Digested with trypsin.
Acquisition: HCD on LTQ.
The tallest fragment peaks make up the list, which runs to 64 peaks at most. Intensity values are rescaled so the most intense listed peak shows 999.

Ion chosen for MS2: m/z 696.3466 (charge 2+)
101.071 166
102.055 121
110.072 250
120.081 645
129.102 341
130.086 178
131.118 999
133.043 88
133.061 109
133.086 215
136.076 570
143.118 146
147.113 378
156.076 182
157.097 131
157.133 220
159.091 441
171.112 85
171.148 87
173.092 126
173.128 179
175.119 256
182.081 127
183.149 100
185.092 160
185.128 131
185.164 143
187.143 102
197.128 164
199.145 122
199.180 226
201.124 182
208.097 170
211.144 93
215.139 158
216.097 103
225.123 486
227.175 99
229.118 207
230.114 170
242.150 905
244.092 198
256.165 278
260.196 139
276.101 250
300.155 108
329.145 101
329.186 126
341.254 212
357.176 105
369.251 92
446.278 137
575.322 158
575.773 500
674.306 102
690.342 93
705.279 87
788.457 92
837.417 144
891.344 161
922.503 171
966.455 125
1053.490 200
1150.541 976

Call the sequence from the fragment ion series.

The uncharged mass of the precursor at m/z 696.3466 (2+) is 1390.679 Da.

With water plus a proton (19.018) as the starting point, the y ladder from the C-terminus reads:
y1 147.113: +128.095 = K
y2 260.196: +113.083 = L/I
y3 446.278: +186.082 = W
y4 575.322: +129.044 = E
y5 690.342: +115.020 = D
y6 837.417: +147.075 = F
y7 966.455: +129.038 = E
y8 1053.490: +87.035 = S
y9 1150.541: +97.051 = P
Step from the final y ion to the whole peptide (MH+): 241.14 = a gap (could be L/I + Q, in either order)

These singly charged ions give only part of the sequence: (241.14 Da)PSEFDEWLK. Leu and Ile weigh the same, so both are written L.

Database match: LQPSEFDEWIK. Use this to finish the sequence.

241.14: LQ, 241.143 by calculation
The peptide's calculated mass is 1390.677 Da.

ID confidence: very high, 99%
Identified fragments: 1150.541 y9, 242.150 b2, 120.081 imm(F), 575.773 y9++, 225.123 b2-NH3, 159.091 imm(W), 147.113 y1, 129.102 y1-H2O, 1053.490 y8, 130.086 y1-NH3, 101.071 imm(Q), 575.322 y4, 837.417 y6, 260.196 y2, 446.278 y3, 966.455 y7, 102.055 imm(E), 690.342 y5